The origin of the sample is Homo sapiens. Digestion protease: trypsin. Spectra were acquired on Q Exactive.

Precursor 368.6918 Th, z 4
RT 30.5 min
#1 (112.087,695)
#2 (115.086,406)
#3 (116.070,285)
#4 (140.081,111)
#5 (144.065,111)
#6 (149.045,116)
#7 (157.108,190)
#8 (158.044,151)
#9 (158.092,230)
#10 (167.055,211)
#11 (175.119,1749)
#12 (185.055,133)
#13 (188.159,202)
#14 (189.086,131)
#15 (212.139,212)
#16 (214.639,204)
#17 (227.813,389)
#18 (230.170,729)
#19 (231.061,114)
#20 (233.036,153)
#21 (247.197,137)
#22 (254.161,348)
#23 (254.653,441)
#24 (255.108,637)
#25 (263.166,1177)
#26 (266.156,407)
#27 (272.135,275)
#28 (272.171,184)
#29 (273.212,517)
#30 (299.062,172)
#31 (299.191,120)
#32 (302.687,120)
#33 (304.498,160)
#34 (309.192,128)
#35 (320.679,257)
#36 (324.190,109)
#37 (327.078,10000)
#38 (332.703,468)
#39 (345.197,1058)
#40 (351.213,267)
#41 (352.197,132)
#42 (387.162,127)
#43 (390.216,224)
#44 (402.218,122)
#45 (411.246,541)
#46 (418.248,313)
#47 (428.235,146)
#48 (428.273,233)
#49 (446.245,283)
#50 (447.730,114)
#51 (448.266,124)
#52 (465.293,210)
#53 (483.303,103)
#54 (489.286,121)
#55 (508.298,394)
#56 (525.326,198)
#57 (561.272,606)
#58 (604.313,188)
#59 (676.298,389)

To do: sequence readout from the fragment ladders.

Converting the precursor at m/z 368.6918 (4+) to neutral mass gives 1470.738 Da.

From a start of water plus a proton (19.018), the y ions read from the C-terminal end:
y1 175.119: +156.101 = R
y3 428.273: +253.154 = a gap (could be P + R, in either order)
y4 525.326: +97.053 = P
From the last y ion to the whole peptide (MH+): 946.42 = residues left unassigned

b ions in order from the N-terminus, measured from a proton (1.007):
b1 345.197: +344.190 = possibly D, after taking off the terminal +229.16
b2 446.245: +101.048 = T
b3 561.272: +115.027 = D
b4 676.298: +115.026 = D

From b 676.298, y 525.326 and the neutral mass: 271.13 = a gap (could be D + R, in either order)

Sequence with mass gaps: [344.190 Da]TDD[271.13 Da]P[253.154 Da]R.

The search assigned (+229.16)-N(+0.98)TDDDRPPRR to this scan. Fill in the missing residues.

344.190: (+229.16)-N(+0.98), 344.190 by calculation
271.13: DR, 271.128 by calculation
253.154: PR, 253.154 by calculation
Calculated mass 1470.738 Da; observed 1470.738 Da.

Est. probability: 99%
Fragment matches: {"y_1": 175.119, "y_4(2+)": 263.166, "b_1": 345.197, "intact tag": 230.170, "immonium R-NH3": 112.087, "b_3": 561.272, "y_3-NH3": 411.246, "y_5-NH3(2+)": 332.703, "y_4-NH3(2+)": 254.653, "y_6(3+)": 266.156, "y_4-NH3": 508.298, "y_5(3+)": 227.813, "b_4": 676.298, "a_2": 418.248, "b_2": 446.245, "int(RPP)": 351.213, "y_3": 428.273, "y_1-NH3": 158.092, "y_6-NH3(2+)": 390.216, "y_3(2+)": 214.639, "y_4": 525.326, "y_1-H2O": 157.108, "y_7(3+)": 304.498, "b_2-H2O": 428.235, "int(DDR)": 387.162, "y_7-NH3(2+)": 447.730}